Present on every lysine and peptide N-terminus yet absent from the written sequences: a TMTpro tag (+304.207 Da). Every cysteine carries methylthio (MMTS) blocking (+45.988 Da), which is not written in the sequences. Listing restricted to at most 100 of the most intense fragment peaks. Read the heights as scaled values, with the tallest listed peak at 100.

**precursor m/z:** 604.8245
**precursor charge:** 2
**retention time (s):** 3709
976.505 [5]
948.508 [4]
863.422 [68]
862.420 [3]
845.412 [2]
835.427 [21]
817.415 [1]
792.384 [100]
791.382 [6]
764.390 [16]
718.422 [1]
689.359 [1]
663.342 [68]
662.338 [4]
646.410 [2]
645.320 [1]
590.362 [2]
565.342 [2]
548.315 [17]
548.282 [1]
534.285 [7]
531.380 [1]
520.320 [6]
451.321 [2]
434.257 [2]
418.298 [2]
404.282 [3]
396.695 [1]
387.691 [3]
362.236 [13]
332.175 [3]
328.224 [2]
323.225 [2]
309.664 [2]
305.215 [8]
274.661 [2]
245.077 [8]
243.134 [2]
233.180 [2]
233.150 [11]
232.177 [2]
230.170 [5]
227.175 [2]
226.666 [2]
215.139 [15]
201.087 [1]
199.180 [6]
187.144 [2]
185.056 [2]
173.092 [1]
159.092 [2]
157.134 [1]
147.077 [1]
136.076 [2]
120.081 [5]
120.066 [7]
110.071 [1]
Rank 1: GWDEALLT
Confidence in the match: almost certain, 99%
Elemental formula: C49[13C]7H86N10[15N]2O17
Calculated mass: 1207.6409 Da
Cleavages seen: 7 of 7
From protein: Peptidyl-prolyl cis-trans isomerase FKBP3 (FKBP3, Q00688)
Organism: Homo sapiens
Measured neutral mass: 1207.634 Da
Cleavage: one end was not made by the enzyme
Order not shown by the fragments: none
Fragment annotation:
- b(4), 792.38
- b(3), 663.34
- b(5), 863.42
- a(5), 835.43
- b(2), 548.32
- a(4), 764.39
- y(2)-H2O, 215.14
- b(1), 362.24
- y(2), 233.15
- int. DE, 245.08
- tag ion, 305.22
- y(1), 120.07
- a(2), 520.32
- int. LL-CO, 199.18
- b(6), 976.51
- a(6), 948.51
- y(3)-H2O, 328.22
- imm. W, 159.09
- int. LL, 227.18
- b(5)-H2O, 845.41
- int. EA, 201.09
- int. EA-CO, 173.09

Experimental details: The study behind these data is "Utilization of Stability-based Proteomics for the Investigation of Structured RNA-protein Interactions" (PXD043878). Sample source (organism): Homo sapiens. The sample: strain: LNCaP; material: nuclear lysate. The digesting enzyme was trypsin. MS/MS on Orbitrap Exploris 480, fragmentation by HCD.